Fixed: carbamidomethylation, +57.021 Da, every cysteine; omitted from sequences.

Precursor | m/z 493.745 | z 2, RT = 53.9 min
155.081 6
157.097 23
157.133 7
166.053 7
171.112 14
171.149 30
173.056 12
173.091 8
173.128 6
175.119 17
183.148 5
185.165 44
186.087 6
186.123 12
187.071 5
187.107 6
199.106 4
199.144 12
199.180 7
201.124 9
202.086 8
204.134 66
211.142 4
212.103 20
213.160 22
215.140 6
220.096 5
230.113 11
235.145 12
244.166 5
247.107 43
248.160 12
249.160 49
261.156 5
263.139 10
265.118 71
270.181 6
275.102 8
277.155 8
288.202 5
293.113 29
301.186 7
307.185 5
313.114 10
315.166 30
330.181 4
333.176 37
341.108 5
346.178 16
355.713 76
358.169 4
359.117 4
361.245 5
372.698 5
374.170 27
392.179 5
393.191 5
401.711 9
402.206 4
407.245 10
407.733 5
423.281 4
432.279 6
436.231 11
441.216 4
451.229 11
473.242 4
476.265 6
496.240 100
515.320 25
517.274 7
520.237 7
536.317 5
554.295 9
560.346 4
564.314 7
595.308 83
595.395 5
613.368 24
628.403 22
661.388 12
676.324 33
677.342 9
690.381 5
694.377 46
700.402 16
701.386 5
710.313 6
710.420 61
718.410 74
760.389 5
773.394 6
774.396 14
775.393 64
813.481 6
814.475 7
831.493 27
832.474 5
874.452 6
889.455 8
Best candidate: EYVVYEGK, almost certain, 99%
PTMs: none
Formula: C46H67N9O15
Intensity explained: 31%
Backbone bonds with an ion: 5 of 7
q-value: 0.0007
From protein: M23ase beta-sheet core domain-containing protein (aq_1743, O67629)
Order not shown by the fragments: E1-Y2, G7-K8
Peaks accounted for:
186.123  y2-H2O
187.107  y2-NH3
204.134  y2
265.118  a2
275.102  b2-H2O
293.113  b2
315.166  y3-H2O
333.176  y3
374.170  b3-H2O
392.179  b3
473.242  b4-H2O
496.240  y4
595.308  y5
694.377  y6

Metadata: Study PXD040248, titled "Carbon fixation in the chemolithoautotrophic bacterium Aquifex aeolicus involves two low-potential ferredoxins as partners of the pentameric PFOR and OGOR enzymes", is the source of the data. The material is from Aquifex aeolicus. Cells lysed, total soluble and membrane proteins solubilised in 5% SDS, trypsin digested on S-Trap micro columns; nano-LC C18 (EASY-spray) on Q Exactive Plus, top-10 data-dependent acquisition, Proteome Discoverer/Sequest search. Sample details: strain: VF5; material: cells; medium: SME mineral medium with thiosulfate under H2/CO2; time: late exponential phase; extract: total protein extract (5% SDS), S-Trap digestion. enzyme=trypsin. The peptide ions were fragmented by HCD.